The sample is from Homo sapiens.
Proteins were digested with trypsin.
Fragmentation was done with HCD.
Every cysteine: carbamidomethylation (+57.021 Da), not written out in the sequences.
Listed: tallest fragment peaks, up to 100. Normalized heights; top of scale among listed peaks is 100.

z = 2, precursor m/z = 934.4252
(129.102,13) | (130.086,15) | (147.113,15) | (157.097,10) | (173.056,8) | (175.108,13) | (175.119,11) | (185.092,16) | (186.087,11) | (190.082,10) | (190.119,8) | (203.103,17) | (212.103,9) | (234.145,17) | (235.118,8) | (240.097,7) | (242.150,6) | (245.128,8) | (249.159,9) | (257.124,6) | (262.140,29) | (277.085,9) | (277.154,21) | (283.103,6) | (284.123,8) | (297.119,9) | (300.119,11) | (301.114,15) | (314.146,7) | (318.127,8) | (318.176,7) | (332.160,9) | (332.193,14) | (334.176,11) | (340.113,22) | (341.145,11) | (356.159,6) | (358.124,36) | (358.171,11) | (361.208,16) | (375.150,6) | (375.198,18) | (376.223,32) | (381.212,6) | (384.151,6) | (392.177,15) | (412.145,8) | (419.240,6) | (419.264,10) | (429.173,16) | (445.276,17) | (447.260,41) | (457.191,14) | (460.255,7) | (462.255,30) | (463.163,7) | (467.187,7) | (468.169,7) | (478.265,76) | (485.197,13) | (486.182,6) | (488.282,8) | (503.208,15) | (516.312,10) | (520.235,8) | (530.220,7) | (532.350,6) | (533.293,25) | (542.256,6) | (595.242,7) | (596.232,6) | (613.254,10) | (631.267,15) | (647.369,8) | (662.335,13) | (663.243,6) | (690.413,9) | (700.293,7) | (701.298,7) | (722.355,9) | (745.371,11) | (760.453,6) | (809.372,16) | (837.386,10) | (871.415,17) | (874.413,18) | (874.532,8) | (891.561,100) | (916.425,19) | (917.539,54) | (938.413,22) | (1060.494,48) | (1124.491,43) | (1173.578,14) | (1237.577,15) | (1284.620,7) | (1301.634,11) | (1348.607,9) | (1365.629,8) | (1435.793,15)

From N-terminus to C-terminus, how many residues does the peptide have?
Peptide length = 16 residues.

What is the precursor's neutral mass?
A neutral mass of 1866.836 Da follows from (m/z − 1.00728) × 2.

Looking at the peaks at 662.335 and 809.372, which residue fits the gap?
Gap 147.037: methionine (M) with oxidation, residue mass 147.035.

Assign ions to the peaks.
147.113 y1
262.140 y2
361.208 y3
462.255 y4
533.293 y5
662.335 y6
809.372 y7
938.413 y8
1124.491 y9
1237.577 y10
1365.629 y11
203.103 b2
318.127 b3
375.150 b4
503.208 b5
631.267 b6
129.102 y1-H2O
130.086 y1-NH3
745.371 y7-CH4SO
874.413 y8-CH4SO
1060.494 y9-CH4SO
1173.578 y10-CH4SO
1301.634 y11-CH4SO
1348.607 y11-NH3
185.092 b2-H2O
300.119 b3-H2O
485.197 b5-H2O
486.182 b5-NH3
613.254 b6-H2O
175.108 a2
301.114 internal-DGQ
314.146 internal-GQQ
429.173 internal-DGQQ
463.163 internal-WEM[Oxidation]

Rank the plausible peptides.
- TTDGQQIWEM[Oxidation]EATVDK | 99%

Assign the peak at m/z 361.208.
Identity of m/z 361.208: y3 - the last 3 residues (VDK), charge 1+.

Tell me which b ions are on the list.
b2, b3, b4, b5 and b6.

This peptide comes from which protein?
Nuclear factor of activated T-cells, cytoplasmic 2 (NFATC2, Q13469), residues 615 to 630.

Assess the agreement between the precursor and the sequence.
The calculated value is m/z 934.4226, and the resulting error is +2.8 ppm.